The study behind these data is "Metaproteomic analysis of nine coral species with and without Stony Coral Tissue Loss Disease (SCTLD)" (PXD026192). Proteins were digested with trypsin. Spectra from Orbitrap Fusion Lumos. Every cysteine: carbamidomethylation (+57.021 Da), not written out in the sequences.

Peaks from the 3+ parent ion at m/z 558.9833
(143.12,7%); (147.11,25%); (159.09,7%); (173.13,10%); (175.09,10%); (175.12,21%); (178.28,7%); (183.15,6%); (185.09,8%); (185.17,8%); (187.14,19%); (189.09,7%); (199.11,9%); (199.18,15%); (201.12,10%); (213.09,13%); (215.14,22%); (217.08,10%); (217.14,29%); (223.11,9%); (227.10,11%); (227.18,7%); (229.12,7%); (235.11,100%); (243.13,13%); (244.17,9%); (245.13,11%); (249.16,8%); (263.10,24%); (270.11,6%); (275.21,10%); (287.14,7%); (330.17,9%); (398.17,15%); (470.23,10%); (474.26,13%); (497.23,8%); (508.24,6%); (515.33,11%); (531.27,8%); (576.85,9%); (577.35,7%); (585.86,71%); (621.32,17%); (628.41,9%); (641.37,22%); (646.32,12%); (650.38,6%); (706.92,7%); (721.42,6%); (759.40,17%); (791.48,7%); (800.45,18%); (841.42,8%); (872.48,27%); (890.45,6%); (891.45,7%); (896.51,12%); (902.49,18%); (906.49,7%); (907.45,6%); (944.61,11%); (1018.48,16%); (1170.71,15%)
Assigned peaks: nothing assigned
Sequence: no peptide assigned